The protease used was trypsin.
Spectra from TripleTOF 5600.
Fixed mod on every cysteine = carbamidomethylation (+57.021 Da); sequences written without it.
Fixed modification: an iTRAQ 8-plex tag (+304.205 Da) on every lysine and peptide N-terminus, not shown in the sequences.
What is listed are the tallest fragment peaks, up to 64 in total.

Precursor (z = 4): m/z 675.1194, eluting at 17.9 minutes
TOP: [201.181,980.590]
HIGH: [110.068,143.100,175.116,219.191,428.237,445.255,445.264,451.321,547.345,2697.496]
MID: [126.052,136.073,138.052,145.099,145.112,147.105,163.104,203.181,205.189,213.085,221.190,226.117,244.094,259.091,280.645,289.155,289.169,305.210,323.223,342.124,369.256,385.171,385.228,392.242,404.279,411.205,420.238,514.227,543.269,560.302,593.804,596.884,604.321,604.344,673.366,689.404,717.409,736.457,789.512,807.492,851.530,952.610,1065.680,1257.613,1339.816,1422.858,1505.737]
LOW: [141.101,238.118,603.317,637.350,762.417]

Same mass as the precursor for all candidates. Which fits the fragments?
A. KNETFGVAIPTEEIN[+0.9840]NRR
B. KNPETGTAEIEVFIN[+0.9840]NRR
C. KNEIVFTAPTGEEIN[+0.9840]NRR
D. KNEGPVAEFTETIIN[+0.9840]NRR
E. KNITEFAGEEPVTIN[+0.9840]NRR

Answer: C (KNEIVFTAPTGEEIN[+0.9840]NRR). How many b and y ions does each candidate match? 6 for A, 5 for B, 12 for C, 7 for D and 6 for E.

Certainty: almost certain, 98%
Explained peaks: y1 (175.12) | y4++ (280.65) | cleaved tag (305.21) | b1++ (369.26) | internal-PTGE (385.17) | y3-NH3 (428.24) | y3 (445.26) | y4-NH3 (543.27) | b4++ (547.35) | y10++ (593.80) | b5++ (596.88) | y5 (673.37) | a3 (952.61) | b3 (980.59) | y11 (1257.61) | b6 (1339.82) | b7-H2O (1422.86) | y13 (1505.74)